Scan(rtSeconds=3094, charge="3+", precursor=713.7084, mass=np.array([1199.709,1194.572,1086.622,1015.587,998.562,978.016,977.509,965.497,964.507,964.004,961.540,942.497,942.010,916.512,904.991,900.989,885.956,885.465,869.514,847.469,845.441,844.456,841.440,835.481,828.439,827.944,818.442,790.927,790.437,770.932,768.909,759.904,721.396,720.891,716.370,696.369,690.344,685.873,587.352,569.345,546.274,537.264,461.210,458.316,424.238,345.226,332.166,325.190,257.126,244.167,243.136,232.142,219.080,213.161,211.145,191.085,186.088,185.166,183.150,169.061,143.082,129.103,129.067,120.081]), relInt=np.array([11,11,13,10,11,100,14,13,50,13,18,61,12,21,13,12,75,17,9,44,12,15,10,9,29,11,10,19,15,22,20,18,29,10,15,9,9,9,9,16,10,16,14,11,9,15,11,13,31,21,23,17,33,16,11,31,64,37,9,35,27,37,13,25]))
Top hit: GQALDDVAEEIENILREPK, probability 90%
Modified residues: none | Theoretical neutral mass: 2138.0855 Da | Precursor error: +8.3 ppm | Bonds covered: 8 of 18 | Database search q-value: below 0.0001 | Species: Nitratidesulfovibrio vulgaris | Observed mass: 2138.103 Da | Order taken from the database: G1-Q2, D6-V7, A8-I11, N13-E17, P18-K19
What each peak is: 244.167 -> y(2), 869.514 -> y(7), 998.562 -> y(8), 720.891 -> y(12)++, 827.944 -> y(14)++, 885.465 -> y(15)++, 942.010 -> y(16)++, 977.509 -> y(17)++, 186.088 -> b(2), 257.126 -> b(3), 129.103 -> y(1)-H2O, 169.061 -> b(2)-NH3

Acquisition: Species in the dataset: Nitratidesulfovibrio vulgaris str. Hildenborough and Methanococcus maripaludis S2. The sample: material: whole cells; medium: CCMA medium, anaerobic, 37 °C; time: stationary phase. The peptides come from proteins digested with trypsin. For these measurements the instrument was Orbitrap Exploris 480 and fragmentation was done by HCD.